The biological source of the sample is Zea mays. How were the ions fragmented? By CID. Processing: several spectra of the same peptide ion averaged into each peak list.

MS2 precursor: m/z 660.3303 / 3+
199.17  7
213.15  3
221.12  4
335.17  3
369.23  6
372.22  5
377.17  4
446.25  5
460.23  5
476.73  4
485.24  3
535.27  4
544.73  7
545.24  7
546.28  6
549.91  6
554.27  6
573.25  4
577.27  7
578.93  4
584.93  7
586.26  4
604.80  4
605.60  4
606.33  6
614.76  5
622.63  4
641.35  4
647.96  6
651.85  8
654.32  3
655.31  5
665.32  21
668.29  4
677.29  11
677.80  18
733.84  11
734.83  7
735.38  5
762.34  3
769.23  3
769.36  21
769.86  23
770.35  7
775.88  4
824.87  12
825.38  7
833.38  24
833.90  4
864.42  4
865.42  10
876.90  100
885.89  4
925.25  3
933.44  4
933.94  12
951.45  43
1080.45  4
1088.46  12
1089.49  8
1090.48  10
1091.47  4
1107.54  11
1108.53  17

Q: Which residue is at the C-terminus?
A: That is arginine (R).

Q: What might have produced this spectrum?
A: IISQAIQHPGNNEELC[+57.0215]R, confident, 99%

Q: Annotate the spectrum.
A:
876.90,y15++
833.38,y14++
769.86,y13++ M+1
769.36,y13++
824.87,y14-NH3++
1088.46,y9+
677.29,y11++
733.84,y12++
584.93,y15+++
544.73,y9++
545.24,y9++ M+1
199.17,a2+
770.35,y13++ M+2
577.27,y4+
446.25,b8++
933.44,y16++
622.63,y16+++
668.29,y11-H2O++
654.32,p-H2O+++